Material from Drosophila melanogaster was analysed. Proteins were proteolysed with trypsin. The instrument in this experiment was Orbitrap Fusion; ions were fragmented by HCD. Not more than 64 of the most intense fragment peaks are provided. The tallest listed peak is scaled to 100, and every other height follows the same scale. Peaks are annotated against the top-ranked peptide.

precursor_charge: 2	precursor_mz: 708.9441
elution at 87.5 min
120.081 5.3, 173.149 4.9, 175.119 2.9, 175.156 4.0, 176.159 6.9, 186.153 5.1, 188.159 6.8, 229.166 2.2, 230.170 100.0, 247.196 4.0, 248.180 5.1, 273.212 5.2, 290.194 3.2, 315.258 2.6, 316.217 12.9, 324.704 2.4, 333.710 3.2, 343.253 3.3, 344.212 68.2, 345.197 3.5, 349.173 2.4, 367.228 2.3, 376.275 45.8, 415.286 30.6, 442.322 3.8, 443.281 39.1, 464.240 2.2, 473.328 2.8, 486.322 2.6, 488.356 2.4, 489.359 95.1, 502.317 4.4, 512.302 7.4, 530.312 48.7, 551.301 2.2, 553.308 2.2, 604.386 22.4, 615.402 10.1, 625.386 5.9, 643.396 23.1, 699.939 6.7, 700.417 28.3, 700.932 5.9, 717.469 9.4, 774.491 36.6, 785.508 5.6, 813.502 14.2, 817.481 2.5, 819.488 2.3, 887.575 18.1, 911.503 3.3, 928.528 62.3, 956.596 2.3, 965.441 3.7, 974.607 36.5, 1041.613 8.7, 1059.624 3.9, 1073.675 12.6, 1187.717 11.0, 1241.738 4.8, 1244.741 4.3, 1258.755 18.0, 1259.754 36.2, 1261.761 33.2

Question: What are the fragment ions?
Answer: 376.275 -> y1, 489.359 -> y2, 604.386 -> y3, 717.469 -> y4, 774.491 -> y5, 887.575 -> y6, 974.607 -> y7, 1073.675 -> y8, 344.212 -> b1, 443.281 -> b2, 530.312 -> b3, 643.396 -> b4, 700.417 -> b5, 813.502 -> b6, 928.528 -> b7, 1041.613 -> b8, 956.596 -> y7-H2O, 512.302 -> b3-H2O, 625.386 -> b4-H2O, 911.503 -> b7-NH3, 316.217 -> a1, 415.286 -> a2, 502.317 -> a3, 615.402 -> a4, 785.508 -> a6, 699.939 -> precursor-H2O²⁺, 230.170 -> cleaved tag

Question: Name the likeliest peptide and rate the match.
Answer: [TMT6plex]-NVSLGLDLK[TMT6plex]
Probability correct: 99%

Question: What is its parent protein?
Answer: Proliferating cell nuclear antigen 2 (PCNA2, Q9VIT0), residues 65 to 73.

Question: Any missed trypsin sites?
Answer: It has none.

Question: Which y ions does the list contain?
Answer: y1, y2, y3, y4, y5, y6, y7 and y8.